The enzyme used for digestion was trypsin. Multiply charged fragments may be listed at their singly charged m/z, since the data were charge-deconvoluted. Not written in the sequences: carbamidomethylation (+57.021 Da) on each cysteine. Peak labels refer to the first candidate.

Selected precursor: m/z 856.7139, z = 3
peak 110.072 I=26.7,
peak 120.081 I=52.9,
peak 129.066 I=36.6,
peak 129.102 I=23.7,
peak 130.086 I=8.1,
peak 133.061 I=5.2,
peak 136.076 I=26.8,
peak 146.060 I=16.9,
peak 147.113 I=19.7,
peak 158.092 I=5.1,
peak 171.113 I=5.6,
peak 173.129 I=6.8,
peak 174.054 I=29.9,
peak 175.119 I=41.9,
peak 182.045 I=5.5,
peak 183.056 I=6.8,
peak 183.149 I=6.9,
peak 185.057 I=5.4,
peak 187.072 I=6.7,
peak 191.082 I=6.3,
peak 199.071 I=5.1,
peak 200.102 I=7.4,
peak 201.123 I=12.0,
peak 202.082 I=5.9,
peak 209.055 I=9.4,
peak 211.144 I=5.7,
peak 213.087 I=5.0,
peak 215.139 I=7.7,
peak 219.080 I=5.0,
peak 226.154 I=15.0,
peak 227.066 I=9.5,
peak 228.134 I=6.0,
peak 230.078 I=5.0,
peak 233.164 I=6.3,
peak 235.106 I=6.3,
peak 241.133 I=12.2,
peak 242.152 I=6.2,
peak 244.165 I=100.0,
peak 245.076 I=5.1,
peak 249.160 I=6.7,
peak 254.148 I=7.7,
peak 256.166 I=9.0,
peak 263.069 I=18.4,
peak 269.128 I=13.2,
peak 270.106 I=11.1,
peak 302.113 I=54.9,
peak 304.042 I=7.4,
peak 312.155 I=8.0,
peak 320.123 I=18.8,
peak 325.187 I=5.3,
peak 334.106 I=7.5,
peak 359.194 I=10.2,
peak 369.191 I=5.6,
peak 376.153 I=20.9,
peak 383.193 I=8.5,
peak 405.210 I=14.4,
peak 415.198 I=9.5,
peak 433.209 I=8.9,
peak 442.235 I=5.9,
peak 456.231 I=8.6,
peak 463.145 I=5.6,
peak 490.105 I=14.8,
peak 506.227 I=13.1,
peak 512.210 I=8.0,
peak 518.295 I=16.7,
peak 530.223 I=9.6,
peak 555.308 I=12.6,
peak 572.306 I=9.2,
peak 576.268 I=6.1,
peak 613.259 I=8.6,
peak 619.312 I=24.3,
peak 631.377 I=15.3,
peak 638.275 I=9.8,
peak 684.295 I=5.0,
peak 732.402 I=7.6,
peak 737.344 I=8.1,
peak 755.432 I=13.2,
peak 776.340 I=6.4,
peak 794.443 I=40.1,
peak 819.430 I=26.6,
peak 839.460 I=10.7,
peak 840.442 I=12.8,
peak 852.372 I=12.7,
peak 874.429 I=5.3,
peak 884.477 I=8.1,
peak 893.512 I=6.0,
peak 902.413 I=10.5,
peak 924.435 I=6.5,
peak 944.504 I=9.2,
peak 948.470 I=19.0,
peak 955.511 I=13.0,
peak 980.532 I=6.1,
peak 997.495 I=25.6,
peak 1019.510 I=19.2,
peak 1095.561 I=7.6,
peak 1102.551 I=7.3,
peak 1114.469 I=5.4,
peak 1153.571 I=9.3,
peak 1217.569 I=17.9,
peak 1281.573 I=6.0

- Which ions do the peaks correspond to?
  y1 +R at 175.119; y3 +TE at 405.210; y4 +L at 518.295; y5 +L at 631.377; y6 +Y at 794.443; y7 +V at 893.512; y8 +S at 980.532; y9 +D at 1095.561; b5 at 638.275; b6 +V at 737.344; b7 +D at 852.372; b9 +FD at 1114.469; y1-17 at 158.092; y13-18^2 at 776.340; a2 at 215.139; imm H at 110.072; imm F at 120.081; imm Y at 136.076

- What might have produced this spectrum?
  LEEHEVDFDDEDDSVYLLTER (very high)

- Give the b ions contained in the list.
  b5, b6, b7 and b9.

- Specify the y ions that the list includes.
  y1, y3, y4, y5, y6, y7, y8 and y9.

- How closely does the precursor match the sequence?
  By calculation the m/z is 856.7135, which means an error of +0.4 ppm.